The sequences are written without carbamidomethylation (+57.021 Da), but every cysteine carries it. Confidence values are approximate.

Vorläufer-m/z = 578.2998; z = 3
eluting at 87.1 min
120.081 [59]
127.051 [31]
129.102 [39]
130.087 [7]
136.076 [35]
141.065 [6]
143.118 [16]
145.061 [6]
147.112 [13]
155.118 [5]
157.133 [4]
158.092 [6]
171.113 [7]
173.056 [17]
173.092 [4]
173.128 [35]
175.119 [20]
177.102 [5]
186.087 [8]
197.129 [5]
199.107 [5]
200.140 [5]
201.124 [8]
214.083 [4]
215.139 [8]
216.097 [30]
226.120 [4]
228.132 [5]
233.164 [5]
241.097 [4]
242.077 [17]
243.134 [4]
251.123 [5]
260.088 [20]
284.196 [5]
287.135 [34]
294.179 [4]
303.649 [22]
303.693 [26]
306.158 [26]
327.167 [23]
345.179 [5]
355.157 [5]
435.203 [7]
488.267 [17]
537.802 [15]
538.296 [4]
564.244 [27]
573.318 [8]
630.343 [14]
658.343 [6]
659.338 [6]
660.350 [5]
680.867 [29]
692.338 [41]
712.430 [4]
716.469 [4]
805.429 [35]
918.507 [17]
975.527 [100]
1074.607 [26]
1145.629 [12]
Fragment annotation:
175.119,y1 +R
306.158,y2 +M
435.203,y3 +E
564.244,y4 +E
692.338,y5 +K
805.429,y6 +L
918.507,y7 +L
975.527,y8 +G
488.267,y8(2+)
1074.607,y9 +V
537.802,y9(2+)
1145.629,y10 +A
573.318,y10(2+)
630.343,y11(2+) +N
680.867,y12(2+) +T
173.056,b2 +GD
260.088,b3 +S
158.092,y1-17
242.077,b3-18
355.157,b4-18
145.061,a2
143.118,internal-AV-28
171.113,internal-AV
173.128,internal-SL-28
186.087,internal-NA
197.129,internal-LT-18
201.124,internal-SL
215.139,internal-LT
216.097,internal-TN
228.132,internal-AVG
284.196,internal-GLL
287.135,internal-TNA
Putative peptide: GDSLTNAVGLLKEEMR (99%)
Modified residues: none
Elemental formula: C72H125N21O26S
Error: -2.9 ppm
Matched intensity: 64%
Bonds covered: 14 of 15
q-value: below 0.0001
Order not shown by the fragments: G1-D2

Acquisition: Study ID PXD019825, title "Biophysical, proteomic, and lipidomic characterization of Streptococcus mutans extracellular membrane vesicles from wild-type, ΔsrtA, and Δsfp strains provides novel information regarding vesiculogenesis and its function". In terms of species, the sample is from Streptococcus mutans serotype C. The sample: material: cytoplasmic membrane; medium: Terleckyj defined medium; genotype: wild type. For digestion, trypsin was used. Acquisition instrument: Q Exactive HF.